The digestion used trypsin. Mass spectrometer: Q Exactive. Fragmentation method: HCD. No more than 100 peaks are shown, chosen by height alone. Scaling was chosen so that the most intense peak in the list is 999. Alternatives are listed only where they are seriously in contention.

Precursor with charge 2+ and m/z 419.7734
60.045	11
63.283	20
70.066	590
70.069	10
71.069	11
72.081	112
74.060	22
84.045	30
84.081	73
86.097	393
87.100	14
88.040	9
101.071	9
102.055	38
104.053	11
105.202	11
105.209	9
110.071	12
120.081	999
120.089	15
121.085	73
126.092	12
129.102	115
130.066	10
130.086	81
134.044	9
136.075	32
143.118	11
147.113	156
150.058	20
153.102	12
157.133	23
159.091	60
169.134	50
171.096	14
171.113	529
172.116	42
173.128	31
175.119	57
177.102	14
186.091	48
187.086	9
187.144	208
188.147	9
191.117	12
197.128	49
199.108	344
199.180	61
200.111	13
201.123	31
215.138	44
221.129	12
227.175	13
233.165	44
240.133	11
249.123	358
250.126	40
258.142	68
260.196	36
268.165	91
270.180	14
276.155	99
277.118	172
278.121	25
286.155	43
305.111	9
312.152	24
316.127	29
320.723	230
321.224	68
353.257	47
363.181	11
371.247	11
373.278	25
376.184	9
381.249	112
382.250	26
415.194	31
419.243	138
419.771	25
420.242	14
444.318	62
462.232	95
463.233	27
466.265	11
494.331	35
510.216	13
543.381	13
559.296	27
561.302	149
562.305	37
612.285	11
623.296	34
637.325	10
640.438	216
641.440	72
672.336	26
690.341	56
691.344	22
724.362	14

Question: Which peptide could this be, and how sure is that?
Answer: PTPVAILK (prob. 99%)

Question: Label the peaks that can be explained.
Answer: 147.113 y_1, 260.196 y_2, 373.278 y_3, 444.318 y_4, 543.381 y_5, 640.438 y_6, 320.723 y_6^2+, 371.247 y_7^2+, 199.108 b_2, 466.265 b_5, 129.102 y_1-18, 130.086 y_1-17, 171.113 a_2, 268.165 a_3, 419.771 p^2+, 169.134 PV-28 internal, 197.128 PV internal, 199.180 IL-28 internal, 227.175 IL internal, 381.249 PVAI internal, 494.331 PVAIL internal, 70.066 Imm-P, 72.081 Imm-V, 74.060 Imm-T, 84.081 Imm-K-17, 86.097 Imm-L/I, 71.069 Imm-P M+1, 87.100 Imm-L/I M+1, 172.116 a_2 M+1, 200.111 b_2 M+1, 321.224 y_6^2+ M+1, 382.250 PVAI internal M+1, 641.440 y_6 M+1

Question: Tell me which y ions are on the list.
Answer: y1, y2, y3, y4, y5, y6 and y7.